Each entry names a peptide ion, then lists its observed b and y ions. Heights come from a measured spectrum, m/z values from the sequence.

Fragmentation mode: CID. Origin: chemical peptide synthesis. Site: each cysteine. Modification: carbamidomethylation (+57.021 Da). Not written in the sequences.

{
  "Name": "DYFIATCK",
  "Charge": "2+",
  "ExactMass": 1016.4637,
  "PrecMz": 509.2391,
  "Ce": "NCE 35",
  "mass_to_charge": [147.113,279.098,296.660,307.143,370.194,408.191,426.166,451.726,479.228,539.250,592.312,610.287,711.335,739.381,871.365,902.444],
  "abundance": [1,39,1,4,7,27,47,2,62,30,57,17,3,100,2,1],
  "annotation": ["y1","b2","y5^2","y2","y6^2","y3","b3","y7^2","y4","b4","y5","b5","b6","y6","b7","y7"]
}

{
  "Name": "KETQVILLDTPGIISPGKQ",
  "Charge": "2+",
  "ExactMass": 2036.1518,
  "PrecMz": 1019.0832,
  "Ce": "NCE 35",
  "mass_to_charge": [332.193,359.193,429.246,487.251,499.287,516.278,571.327,586.320,613.343,629.362,648.364,699.404,726.427,742.446,761.448,799.467,812.488,853.490,890.514,896.520,925.572,946.049,955.036,997.568,1040.599,1112.595,1141.646,1225.679,1238.699,1295.721,1338.763,1408.805,1451.847,1521.889,1550.915,1608.921,1678.974,1705.974,1762.995,1780.021,1891.090,1909.064],
  "abundance": [1,2,41,2,3,42,3,11,1,14,2,29,2,4,1,8,39,3,4,69,61,21,8,100,70,74,45,62,3,4,68,25,43,57,9,57,3,1,3,4,1,1],
  "annotation": ["y3","b3","y4","b4","y10^2","y5","b10^2","b5","y12^2","y6","b12^2","b6","y14^2","y7","b14^2","y8","b7","b16^2","y17^2","y9","b8","b18^2","y18^2","y10","b9","y11","b10","y12","b11","b12","y13","b13","y14","b14","y15","b15","y16","b16","b17","y17","b18","y18"]
}

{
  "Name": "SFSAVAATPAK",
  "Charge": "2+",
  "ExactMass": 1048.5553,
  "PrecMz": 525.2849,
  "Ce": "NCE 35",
  "mass_to_charge": [218.150,235.108,244.147,279.666,315.203,322.140,329.200,393.177,408.235,416.250,481.769,487.287,492.245,558.325,563.282,634.320,657.393,728.430,735.367,815.462,832.420,903.457,962.531],
  "abundance": [1,15,1,1,46,7,2,11,3,100,8,44,42,77,26,70,41,13,38,44,1,7,1],
  "annotation": ["y2","b2","y5^2","y6^2","y3","b3","y7^2","b4","y9^2","y4","y10^2","y5","b5","y6","b6","b7","y7","y8","b8","y9","b9","b10","y10"]
}

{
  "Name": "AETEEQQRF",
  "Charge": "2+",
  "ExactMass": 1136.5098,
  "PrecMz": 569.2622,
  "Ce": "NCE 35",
  "mass_to_charge": [166.086,201.087,289.656,302.135,322.187,354.177,418.698,431.177,450.246,469.222,486.723,533.744,560.220,578.305,688.278,707.347,816.337,836.390,937.437,972.438,1066.480],
  "abundance": [1,13,1,7,27,1,1,7,26,92,84,3,100,27,11,35,13,19,41,7,1],
  "annotation": ["y1","b2","y4^2","b3","y2","y5^2","y6^2","b4","y3","y7^2","b8^2","y8^2","b5","y4","b6","y5","b7","y6","y7","b8","y8"]
}

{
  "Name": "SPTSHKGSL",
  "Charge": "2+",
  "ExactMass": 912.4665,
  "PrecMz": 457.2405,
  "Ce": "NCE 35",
  "mass_to_charge": [132.102,185.092,219.134,271.158,276.155,286.140,314.674,319.666,348.177,365.198,373.172,391.693,404.250,413.725,510.231,541.309,628.341,638.326,695.347,729.389,782.379,826.442],
  "abundance": [4,22,8,10,4,9,7,5,12,83,11,89,40,100,6,39,63,15,9,58,10,1],
  "annotation": ["y1","b2","y2","y5^2","y3","b3","y6^2","b6^2","b7^2","y7^2","b4","b8^2","y4","y8^2","b5","y5","y6","b6","b7","y7","b8","y8"]
}

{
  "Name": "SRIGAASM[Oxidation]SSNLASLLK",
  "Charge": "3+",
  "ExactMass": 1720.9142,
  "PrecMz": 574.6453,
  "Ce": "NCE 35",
  "mass_to_charge": [179.116,187.144,207.627,243.145,244.140,260.197,266.179,278.664,322.180,322.721,357.224,373.281,379.742,395.697,414.246,423.258,439.213,460.313,466.774,482.729,485.283,531.350,539.751,540.292,556.320,583.808,596.293,619.326,631.812,643.352,644.434,654.845,675.328,683.356,731.870,739.898,758.477,788.412,790.388,845.509,877.420,932.541,964.452,1078.495,1079.577,1166.609,1462.732],
  "abundance": [1,1,1,2,4,11,1,2,3,3,3,12,3,24,4,6,17,44,10,17,9,82,26,35,66,11,53,7,44,27,34,2,15,4,21,15,42,100,15,20,4,35,2,1,2,1,1],
  "annotation": ["b3^2","y3^2","b4^2","b5^2","b2","y2","y5^2","b6^2","b7^2","y6^2","b3","y3","y7^2","b8^2","b4","y8^2","b9^2","y4","y9^2","b10^2","b5","y5","b11^2","y10^2","b6","y11^2","b12^2","y12^2","b13^2","b7","y6","y13^2","b14^2","y14^2","b15^2","y15^2","y7","b16^2","b8","y8","b9","y9","b10","b11","y10","y11","b15"]
}

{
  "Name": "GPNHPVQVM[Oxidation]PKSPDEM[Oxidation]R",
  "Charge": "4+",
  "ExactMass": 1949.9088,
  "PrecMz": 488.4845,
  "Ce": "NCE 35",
  "mass_to_charge": [155.081,175.119,203.595,226.102,252.122,269.124,293.473,301.656,322.154,325.824,332.142,365.685,374.835,375.658,401.210,406.183,415.219,439.705,450.544,451.197,462.571,483.567,488.737,500.914,503.236,537.263,543.928,561.750,566.224,601.311,602.305,611.284,631.970,644.827,663.277,675.313,693.353,724.847,730.363,750.309,815.388,829.432,841.903,878.404,888.906,947.451,975.456,976.467,1122.492,1221.560],
  "abundance": [2,2,1,14,4,1,4,16,10,5,9,39,12,6,13,25,32,22,7,23,16,1,1,5,2,3,7,81,6,9,19,100,5,13,18,39,1,2,21,30,1,8,1,2,1,1,3,4,1,1],
  "annotation": ["b2","y1","b4^2","y3^2","b5^2","b3","y7^3","b6^2","y2","y8^3","y5^2","b7^2","y9^3","y6^2","b11^3","b4","b8^2","y7^2","y11^3","y3","b13^3","y12^3","b9^2","b14^3","b5","b10^2","b15^3","y9^2","y4","b11^2","b6","y10^2","y16^3","b12^2","y5","y11^2","b13^2","y12^2","b7","y6","b15^2","b8","y14^2","y7","b16^2","y16^2","y8","b9","y9","y10"]
}